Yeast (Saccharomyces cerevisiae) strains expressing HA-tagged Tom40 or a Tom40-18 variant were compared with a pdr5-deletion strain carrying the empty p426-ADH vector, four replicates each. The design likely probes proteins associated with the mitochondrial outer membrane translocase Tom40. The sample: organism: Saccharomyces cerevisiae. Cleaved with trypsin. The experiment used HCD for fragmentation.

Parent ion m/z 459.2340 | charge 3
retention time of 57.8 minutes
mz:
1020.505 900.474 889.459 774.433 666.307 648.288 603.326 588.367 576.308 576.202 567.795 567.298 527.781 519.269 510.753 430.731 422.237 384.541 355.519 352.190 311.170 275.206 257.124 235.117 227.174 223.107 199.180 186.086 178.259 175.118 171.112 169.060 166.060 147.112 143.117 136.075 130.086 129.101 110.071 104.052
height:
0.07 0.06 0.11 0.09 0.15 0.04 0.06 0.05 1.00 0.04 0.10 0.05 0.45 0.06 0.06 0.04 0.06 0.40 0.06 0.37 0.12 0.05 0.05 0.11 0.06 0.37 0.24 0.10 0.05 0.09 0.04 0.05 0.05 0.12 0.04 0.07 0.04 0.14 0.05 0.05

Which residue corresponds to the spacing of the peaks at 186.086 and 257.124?
The observed gap, 71.038, agrees with the residue mass of alanine (A), 71.037.

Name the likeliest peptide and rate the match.
ANAVMDGEVDVKK, high, 99%

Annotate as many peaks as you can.
104.052 -> Imm-M, 129.101 -> y1-18, 130.086 -> y1-17, 147.112 -> y1, 169.060 -> b2-17, 186.086 -> b2, 257.124 -> b3, 275.206 -> y2, 510.753 -> y9^2, 588.367 -> y5, 774.433 -> y7, 889.459 -> y8, 1020.505 -> y9

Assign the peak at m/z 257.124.
The ion observed at m/z 257.124 is b3. It represents the first 3 residues (ANA), charge 1+.

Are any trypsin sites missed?
Number missed: 1, directly after K12.

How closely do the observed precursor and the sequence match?
Theory gives m/z 459.2344; the error is then -0.8 ppm.